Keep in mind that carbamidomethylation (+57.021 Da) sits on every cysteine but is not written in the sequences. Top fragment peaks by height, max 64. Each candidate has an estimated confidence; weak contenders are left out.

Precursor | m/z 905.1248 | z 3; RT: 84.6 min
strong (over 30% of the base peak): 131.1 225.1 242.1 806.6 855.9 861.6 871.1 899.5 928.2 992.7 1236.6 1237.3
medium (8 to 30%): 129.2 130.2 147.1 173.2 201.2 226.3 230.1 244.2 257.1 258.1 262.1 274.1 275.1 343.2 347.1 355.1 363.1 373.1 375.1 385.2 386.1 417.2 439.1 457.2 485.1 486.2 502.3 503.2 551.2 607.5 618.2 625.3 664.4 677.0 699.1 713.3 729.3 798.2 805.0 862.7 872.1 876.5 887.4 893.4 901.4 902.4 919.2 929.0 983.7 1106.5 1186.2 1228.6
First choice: IQTCLNENEGNILIAERNEVQQK (near certain)
Modified residues: only the fixed ones
Monoisotopic mass: 2712.3501 Da
Share of listed intensity explained: 52%
Bonds covered: 13 of 22
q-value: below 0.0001
Species: Mus musculus
Interpreted peaks:
147.1,y1
225.1,b2-NH3
242.1,b2
257.1,y2-H2O
258.1,y2-NH3
275.1,y2
343.2,b3
373.1,y6++
385.2,y3-H2O
386.1,y3-NH3
485.1,b4-H2O or y4-NH3
502.3,y4
503.2,b4
664.4,y11++
713.3,b6-NH3
806.6,y14++
871.1,y15++
899.5,precursor-H2O+++
901.4,y7
928.2,y16++
983.7,y17-H2O++
992.7,y17++
1106.5,b19++ or y19++
1186.2,y20++
1236.6,y21++

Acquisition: Taxonomy: Mus musculus. Sample conditions: material: foetal testis; time: embryonic day 16.5; genotype: Spocd1 HA-tagged (Spocd1HA/+); treatment: benzonase; extract: anti-HA immunoprecipitation. The sample was digested using trypsin. The spectra come from Orbitrap Fusion Lumos, and fragmentation was by HCD. Fragments were measured at unit resolution, so match them within 0.5 m/z.